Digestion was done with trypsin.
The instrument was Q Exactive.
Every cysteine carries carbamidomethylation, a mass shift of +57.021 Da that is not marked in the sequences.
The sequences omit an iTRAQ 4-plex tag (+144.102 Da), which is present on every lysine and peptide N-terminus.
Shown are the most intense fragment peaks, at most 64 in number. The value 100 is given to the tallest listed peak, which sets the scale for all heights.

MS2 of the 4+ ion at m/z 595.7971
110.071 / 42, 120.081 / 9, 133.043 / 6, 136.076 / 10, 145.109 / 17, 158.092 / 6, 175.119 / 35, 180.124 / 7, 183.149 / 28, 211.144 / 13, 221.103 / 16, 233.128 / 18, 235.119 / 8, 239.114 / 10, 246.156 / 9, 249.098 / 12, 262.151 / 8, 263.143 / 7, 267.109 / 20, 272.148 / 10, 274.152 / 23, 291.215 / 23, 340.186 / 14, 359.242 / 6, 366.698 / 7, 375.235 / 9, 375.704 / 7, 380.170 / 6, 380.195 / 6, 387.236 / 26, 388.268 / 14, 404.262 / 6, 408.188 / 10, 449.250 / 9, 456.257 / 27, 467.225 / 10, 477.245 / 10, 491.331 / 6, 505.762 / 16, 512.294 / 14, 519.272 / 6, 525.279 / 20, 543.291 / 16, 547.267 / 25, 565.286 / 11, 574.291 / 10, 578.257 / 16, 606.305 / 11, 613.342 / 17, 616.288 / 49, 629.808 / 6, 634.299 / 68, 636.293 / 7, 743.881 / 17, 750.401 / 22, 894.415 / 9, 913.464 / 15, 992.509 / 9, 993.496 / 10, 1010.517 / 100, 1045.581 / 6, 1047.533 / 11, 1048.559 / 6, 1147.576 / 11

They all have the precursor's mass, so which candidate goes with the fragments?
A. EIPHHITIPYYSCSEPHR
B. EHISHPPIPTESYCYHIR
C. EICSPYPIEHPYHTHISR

Candidate C: EICSPYPIEHPYHTHISR. Match counts for b and y ions: 4 for A, 2 for B and 18 for C.

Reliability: confident
Peak identities: 110.07 (immonium H), 133.04 (immonium C(cam)), 136.08 (immonium Y), 145.11 (whole tag), 158.09 (y1-17), 175.12 (y1), 183.15 (internal-PI-28), 211.14 (internal-PI), 221.10 (internal-HT-18), 235.12 (internal-HP), 239.11 (internal-HT), 246.16 (a1), 249.10 (internal-EH-18), 262.15 (y2), 267.11 (internal-EH), 274.15 (b1), 340.19 (internal-PIE), 359.24 (a2), 366.70 (y6-18^2+), 375.24 (y3), 375.70 (y6^2+), 380.20 (internal-IEH), 387.24 (b2), 477.25 (internal-PIEH), 505.76 (y8^2+), 512.29 (y4), 519.27 (a3), 547.27 (b3), 565.29 (y9-18^2+), 574.29 (y9^2+), 606.31 (a4), 613.34 (y5), 616.29 (b4-18), 629.81 (y10-18^2+), 634.30 (b4), 636.29 (internal-PYHTH), 743.88 (y12^2+), 750.40 (y6), 894.42 (b6), 913.46 (y7), 992.51 (y8-18), 993.50 (y8-17), 1010.52 (y8), 1147.58 (y9)